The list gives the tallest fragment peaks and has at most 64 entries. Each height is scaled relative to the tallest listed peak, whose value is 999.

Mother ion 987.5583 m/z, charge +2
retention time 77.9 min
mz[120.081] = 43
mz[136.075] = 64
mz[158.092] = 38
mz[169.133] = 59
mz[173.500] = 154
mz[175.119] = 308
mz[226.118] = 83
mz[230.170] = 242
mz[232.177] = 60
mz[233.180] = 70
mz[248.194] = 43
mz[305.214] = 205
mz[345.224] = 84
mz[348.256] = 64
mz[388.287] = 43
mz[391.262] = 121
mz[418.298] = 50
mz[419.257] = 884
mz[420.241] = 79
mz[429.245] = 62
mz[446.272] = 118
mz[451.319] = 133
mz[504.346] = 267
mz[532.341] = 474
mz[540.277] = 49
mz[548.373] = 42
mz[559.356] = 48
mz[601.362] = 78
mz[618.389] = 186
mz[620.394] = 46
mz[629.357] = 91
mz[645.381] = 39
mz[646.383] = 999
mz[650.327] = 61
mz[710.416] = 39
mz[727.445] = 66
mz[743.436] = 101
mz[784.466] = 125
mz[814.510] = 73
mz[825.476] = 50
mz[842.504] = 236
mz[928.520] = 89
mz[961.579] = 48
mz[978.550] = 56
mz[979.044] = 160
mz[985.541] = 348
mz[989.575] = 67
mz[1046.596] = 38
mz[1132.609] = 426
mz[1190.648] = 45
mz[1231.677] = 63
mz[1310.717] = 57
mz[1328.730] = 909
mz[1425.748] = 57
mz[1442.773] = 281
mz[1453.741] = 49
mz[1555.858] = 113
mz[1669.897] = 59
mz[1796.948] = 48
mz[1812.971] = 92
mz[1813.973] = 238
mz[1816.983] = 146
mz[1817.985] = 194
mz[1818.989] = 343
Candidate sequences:
1) [+304.2071]-NLNPVFGGSGPALTGLR 99%
Mods: a TMTpro tag on the N-terminus | Precursor error: +0.1 ppm | Backbone bonds with an ion: 13 of 16 | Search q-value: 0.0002 | From protein: Ubiquitin carboxyl-terminal hydrolase 8 (Usp8, D3ZN39) | Taxon: Rattus norvegicus | Observed mass: 1973.102 Da
Peak identities:
b3	646.383
y14	1328.730
b1	419.257
b2	532.341
y12	1132.609
y11	985.541
y1	175.119
y15	1442.773
a2	504.346
b5	842.504
tag ion	305.214
a3	618.389
precursor-NH3(2+)	979.044
y8	784.466
a1	391.262
y4	446.272
y16	1555.858
b4	743.436
b3-NH3	629.357
y10	928.520
y3	345.224
int(GPA)	226.118
a5	814.510
b6	989.575
y7	727.445
y13	1231.677
y4-NH3	429.245
b15-NH3	1669.897
y14-H2O	1310.717
y15-NH3	1425.748
precursor-H2O(2+)	978.550
b5-NH3	825.476
y5	559.356
a6	961.579
b9	1190.648
immonium F	120.081
y7-NH3	710.416
y1-NH3	158.092
b7	1046.596

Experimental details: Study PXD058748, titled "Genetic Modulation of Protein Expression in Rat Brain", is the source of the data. Sample species: Rattus norvegicus. Sample conditions: material: whole brain. Digest: trypsin. The mass spectrometer used was Orbitrap Fusion, with HCD as the fragmentation method.